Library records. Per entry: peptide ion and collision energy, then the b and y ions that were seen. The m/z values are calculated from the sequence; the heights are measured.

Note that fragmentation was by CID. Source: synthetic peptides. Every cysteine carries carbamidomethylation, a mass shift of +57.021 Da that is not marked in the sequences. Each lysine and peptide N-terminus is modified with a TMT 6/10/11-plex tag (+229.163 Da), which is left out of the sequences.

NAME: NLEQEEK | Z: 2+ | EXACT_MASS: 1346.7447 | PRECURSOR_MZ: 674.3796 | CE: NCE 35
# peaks
1. mz:344.213, ab:51, label:b1
2. mz:376.276, ab:84, label:y1
3. mz:457.297, ab:49, label:b2
4. mz:502.777, ab:10, label:y6^2+
5. mz:505.318, ab:50, label:y2
6. mz:586.340, ab:100, label:b3
7. mz:634.361, ab:45, label:y3
8. mz:714.398, ab:38, label:b4
9. mz:762.419, ab:59, label:y4
10. mz:843.441, ab:37, label:b5
11. mz:891.462, ab:53, label:y5
12. mz:972.484, ab:46, label:b6
13. mz:1004.546, ab:45, label:y6
//

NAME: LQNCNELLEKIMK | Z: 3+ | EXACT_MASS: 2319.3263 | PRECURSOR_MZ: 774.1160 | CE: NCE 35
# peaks
1. mz:343.254, ab:51, label:b1
2. mz:376.276, ab:43, label:y1
3. mz:471.313, ab:57, label:b2
4. mz:489.333, ab:82, label:y4^2+
5. mz:507.316, ab:59, label:y2
6. mz:553.854, ab:27, label:y5^2+
7. mz:585.356, ab:94, label:b3
8. mz:610.396, ab:33, label:y6^2+
9. mz:620.400, ab:45, label:y3
10. mz:666.938, ab:51, label:y7^2+
11. mz:731.459, ab:25, label:y8^2+
12. mz:745.386, ab:51, label:b4
13. mz:788.481, ab:10, label:y9^2+
14. mz:850.974, ab:100, label:b10^2+
15. mz:859.429, ab:14, label:b5
16. mz:868.496, ab:24, label:y10^2+
17. mz:907.516, ab:69, label:b11^2+
18. mz:925.518, ab:47, label:y11^2+
19. mz:973.036, ab:39, label:b12^2+
20. mz:977.658, ab:22, label:y4
21. mz:988.472, ab:49, label:b6
22. mz:989.547, ab:71, label:y12^2+
23. mz:1101.556, ab:22, label:b7
24. mz:1106.701, ab:22, label:y5
25. mz:1214.640, ab:18, label:b8
26. mz:1219.785, ab:10, label:y6
27. mz:1332.869, ab:4, label:y7
28. mz:1343.683, ab:25, label:b9
//

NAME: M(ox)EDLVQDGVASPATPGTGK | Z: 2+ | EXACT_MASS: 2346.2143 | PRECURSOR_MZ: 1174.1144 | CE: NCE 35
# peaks
1. mz:376.276, ab:5, label:y1
2. mz:433.297, ab:4, label:y2
3. mz:506.248, ab:2, label:b2
4. mz:534.345, ab:5, label:y3
5. mz:558.317, ab:2, label:y10^2+
6. mz:591.366, ab:4, label:y4
7. mz:621.275, ab:14, label:b3
8. mz:688.419, ab:87, label:y5
9. mz:734.359, ab:7, label:b4
10. mz:789.467, ab:15, label:y6
11. mz:807.438, ab:1, label:y15^2+
12. mz:833.428, ab:12, label:b5
13. mz:860.504, ab:4, label:y7
14. mz:957.557, ab:74, label:y8
15. mz:961.486, ab:6, label:b6
16. mz:1044.589, ab:29, label:y9
17. mz:1076.513, ab:67, label:b7
18. mz:1115.626, ab:29, label:y10
19. mz:1133.535, ab:60, label:b8
20. mz:1214.694, ab:6, label:y11
21. mz:1232.603, ab:19, label:b9
22. mz:1271.716, ab:100, label:y12
23. mz:1303.640, ab:21, label:b10
24. mz:1386.743, ab:11, label:y13
25. mz:1390.672, ab:35, label:b11
26. mz:1514.801, ab:15, label:y14
27. mz:1558.762, ab:8, label:b13
28. mz:1613.870, ab:7, label:y15
29. mz:1659.810, ab:30, label:b14
30. mz:1726.954, ab:20, label:y16
31. mz:1813.884, ab:2, label:b16
32. mz:1841.981, ab:4, label:y17
33. mz:1914.932, ab:1, label:b17
34. mz:1971.023, ab:2, label:y18
35. mz:1971.953, ab:3, label:b18
//

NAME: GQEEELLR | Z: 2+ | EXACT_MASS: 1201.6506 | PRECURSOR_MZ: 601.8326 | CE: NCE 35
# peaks
1. mz:175.119, ab:10, label:y1
2. mz:287.192, ab:7, label:b1
3. mz:288.203, ab:3, label:y2
4. mz:401.287, ab:61, label:y3
5. mz:415.250, ab:9, label:b2
6. mz:530.330, ab:51, label:y4
7. mz:544.293, ab:45, label:b3
8. mz:659.372, ab:38, label:y5
9. mz:673.335, ab:53, label:b4
10. mz:788.415, ab:8, label:y6
11. mz:802.378, ab:100, label:b5
12. mz:915.462, ab:72, label:b6
13. mz:916.473, ab:22, label:y7
14. mz:1028.546, ab:56, label:b7
//

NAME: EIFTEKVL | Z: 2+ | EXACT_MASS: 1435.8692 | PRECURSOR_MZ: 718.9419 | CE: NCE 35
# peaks
1. mz:231.170, ab:7, label:y2
2. mz:359.213, ab:83, label:b1
3. mz:472.297, ab:53, label:b2
4. mz:588.428, ab:59, label:y3
5. mz:619.365, ab:100, label:b3
6. mz:818.518, ab:30, label:y5
7. mz:849.456, ab:32, label:b5
8. mz:965.587, ab:41, label:y6
9. mz:1078.671, ab:23, label:y7
//